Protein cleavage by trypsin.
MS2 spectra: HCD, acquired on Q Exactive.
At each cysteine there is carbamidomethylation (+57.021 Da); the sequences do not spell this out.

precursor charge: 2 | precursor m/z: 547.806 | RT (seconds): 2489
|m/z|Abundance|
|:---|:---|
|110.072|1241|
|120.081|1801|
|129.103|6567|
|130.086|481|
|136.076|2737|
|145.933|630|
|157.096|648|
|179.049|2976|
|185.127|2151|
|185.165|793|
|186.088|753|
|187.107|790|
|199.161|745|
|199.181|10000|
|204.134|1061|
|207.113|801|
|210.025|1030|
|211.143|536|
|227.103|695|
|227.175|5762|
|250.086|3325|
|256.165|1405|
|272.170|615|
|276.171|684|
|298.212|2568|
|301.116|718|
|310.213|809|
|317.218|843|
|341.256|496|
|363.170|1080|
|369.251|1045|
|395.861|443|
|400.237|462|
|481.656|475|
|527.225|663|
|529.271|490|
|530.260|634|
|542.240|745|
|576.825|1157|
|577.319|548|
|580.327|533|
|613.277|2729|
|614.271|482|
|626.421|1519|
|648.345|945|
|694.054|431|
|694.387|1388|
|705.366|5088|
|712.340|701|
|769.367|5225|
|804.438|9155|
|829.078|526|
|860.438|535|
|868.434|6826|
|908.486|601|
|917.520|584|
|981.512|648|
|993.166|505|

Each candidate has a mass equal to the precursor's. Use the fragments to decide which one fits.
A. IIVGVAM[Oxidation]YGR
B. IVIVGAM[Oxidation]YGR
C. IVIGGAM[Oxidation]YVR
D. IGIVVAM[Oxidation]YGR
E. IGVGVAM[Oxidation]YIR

Option A. b and y ions matched in the spectrum: 7 for A, 4 for B, 3 for C, 4 for D and 1 for E.

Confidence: secure
Marked peaks:
542.240: y4
613.277: y5
712.340: y6
769.367: y7
868.434: y8
981.512: y9
227.175: b2
648.345: y6-64
705.366: y7-64
804.438: y8-64
917.520: y9-64
199.181: a2
256.165: internal-VGV
369.251: internal-IVGV
136.076: Imm-Y